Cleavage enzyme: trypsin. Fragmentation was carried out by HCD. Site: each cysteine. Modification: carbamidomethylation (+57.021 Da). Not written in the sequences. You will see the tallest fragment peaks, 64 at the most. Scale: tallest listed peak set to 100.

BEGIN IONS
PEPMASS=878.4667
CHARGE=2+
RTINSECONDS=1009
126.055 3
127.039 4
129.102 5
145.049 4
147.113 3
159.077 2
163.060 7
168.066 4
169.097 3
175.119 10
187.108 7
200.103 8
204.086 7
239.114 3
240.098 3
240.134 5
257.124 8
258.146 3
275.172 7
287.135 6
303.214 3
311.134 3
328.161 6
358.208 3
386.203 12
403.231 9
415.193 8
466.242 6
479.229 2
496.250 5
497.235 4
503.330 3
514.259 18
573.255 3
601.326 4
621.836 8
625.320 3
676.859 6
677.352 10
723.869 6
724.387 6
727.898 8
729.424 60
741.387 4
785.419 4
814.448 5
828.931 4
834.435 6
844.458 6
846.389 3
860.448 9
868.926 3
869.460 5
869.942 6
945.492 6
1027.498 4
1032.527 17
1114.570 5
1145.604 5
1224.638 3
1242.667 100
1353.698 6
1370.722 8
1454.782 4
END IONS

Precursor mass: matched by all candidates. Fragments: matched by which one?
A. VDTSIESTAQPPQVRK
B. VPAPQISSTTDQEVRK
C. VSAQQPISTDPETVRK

The peptide is VSAQQPISTDPETVRK (C). b and y ions matched: 3 for A, 3 for B and 19 for C.

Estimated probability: 0.99
Assignments: 1242.67 -> y11, 729.42 -> y6, 514.26 -> b5, 1032.53 -> y9, 386.20 -> b4, 677.35 -> y12-NH3++, 415.19 -> internal-SAQQ, 257.12 -> internal-QQ, 1370.72 -> y12, 200.10 -> internal-AQ, 621.84 -> y11++, 187.11 -> b2, 869.94 -> prec-NH3++, 724.39 -> b7, 676.86 -> y12-H2O++, 945.49 -> y8, 1353.70 -> y12-NH3, 287.14 -> internal-SAQ, 844.46 -> y7, 328.16 -> internal-AQQ, 1145.60 -> y10, 129.10 -> y1-H2O, 240.13 -> b3-H2O, 869.46 -> prec-H2O++, 496.25 -> b5-H2O, 828.93 -> y15++, 741.39 -> y13-NH3++, 497.24 -> b5-NH3, 1027.50 -> b10, 785.42 -> y14++, 503.33 -> y4, 258.15 -> b3, 303.21 -> y2, 169.10 -> b2-H2O, 147.11 -> y1, 358.21 -> a4, 159.08 -> internal-SA